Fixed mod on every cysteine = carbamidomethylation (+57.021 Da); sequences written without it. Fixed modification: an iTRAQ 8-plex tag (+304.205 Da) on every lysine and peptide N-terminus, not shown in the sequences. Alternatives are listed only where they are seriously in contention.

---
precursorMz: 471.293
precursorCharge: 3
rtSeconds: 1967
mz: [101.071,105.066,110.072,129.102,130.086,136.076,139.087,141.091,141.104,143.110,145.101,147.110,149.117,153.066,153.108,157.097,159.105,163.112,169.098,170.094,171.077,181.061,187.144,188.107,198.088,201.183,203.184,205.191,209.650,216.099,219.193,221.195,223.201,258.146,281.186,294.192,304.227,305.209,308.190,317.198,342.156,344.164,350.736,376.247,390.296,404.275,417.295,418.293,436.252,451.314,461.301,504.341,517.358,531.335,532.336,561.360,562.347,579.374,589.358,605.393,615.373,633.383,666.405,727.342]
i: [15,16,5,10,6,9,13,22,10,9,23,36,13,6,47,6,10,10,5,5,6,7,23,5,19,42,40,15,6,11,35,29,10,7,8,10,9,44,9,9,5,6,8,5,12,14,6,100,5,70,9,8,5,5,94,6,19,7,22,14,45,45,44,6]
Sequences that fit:
1. LNTISQK (confidence 0.99)
PTMs: only the fixed ones; Molecular formula: C48[13C]14H110N16[15N]2O18; Explained intensity: 44%; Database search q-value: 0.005; Source protein: Interferon-induced, double-stranded RNA-activated protein kinase (EIF2AK2, A0A452EV64); Location: 105-111; Taxon: Capra hircus; Measured neutral mass: 1410.857 Da
Labelled peaks: 451.314 = y1; 579.374 = y2; 666.405 = y3; 418.293 = b1; 532.336 = b2; 633.383 = b3; 561.360 = y2-H2O; 562.347 = y2-NH3; 615.373 = b3-H2O; 390.296 = a1; 504.341 = a2; 605.393 = a3; 101.071 = Q immonium; 305.209 = whole tag

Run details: Organism of origin: Capra hircus. Sample conditions: strain: Anhui white goat; material: ovary; itraq mix: prepubertal and pubertal ovaries. The protease here was trypsin. The instrument used was Q Exactive HF.